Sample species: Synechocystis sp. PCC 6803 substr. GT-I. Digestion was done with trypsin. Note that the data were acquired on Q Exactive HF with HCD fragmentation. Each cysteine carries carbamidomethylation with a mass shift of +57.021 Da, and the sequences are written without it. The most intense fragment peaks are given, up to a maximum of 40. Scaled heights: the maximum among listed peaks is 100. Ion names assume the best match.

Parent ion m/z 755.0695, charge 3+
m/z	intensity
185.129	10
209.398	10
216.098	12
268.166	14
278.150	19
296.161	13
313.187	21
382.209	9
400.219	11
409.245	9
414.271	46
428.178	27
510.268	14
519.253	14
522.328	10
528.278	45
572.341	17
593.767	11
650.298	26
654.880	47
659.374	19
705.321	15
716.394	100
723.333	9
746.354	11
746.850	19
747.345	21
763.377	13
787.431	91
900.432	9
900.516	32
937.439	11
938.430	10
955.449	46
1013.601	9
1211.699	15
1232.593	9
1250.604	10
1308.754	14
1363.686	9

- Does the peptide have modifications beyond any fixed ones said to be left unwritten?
  No, nothing to report.

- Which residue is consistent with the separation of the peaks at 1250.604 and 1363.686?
  It works out to 113.082, which fits leucine or isoleucine (L/I) (residue mass 113.084).

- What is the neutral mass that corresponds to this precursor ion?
  Take the m/z, subtract 1.00728, multiply what remains by 3, and you get 2262.187 Da.

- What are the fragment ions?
  y4: 414.271
y6: 572.341
y7: 659.374
y8: 716.394
y9: 787.431
y10: 900.516
y11: 1013.601
y13: 1211.699
y14: 1308.754
y14++: 654.880
b2: 185.129
b3: 313.187
b4: 400.219
b5: 528.278
b9: 955.449
b12: 1250.604
b13: 1363.686
b3-NH3: 296.161
b4-H2O: 382.209
b5-H2O: 510.268
b9-H2O: 937.439
b9-NH3: 938.430
b12-H2O: 1232.593
internal-QS: 216.098
internal-PAV: 268.166
internal-PPTL: 409.245
internal-QPSD: 428.178
internal-PPTLI: 522.328

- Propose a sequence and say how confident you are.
  - LAQSQPSDQPPTLIAGSGTPAVK, probability 99%

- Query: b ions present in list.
  b2, b3, b4, b5, b9, b12 and b13.

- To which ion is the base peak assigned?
  The peak at m/z 716.394 comes from y8, that is, the last 8 residues (GSGTPAVK), charge 1+.

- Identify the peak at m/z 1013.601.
  m/z 1013.601 is y11: the last 11 residues (LIAGSGTPAVK), charge 1+.

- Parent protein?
  DNA ligase (lig, P73196), residues 34 to 56.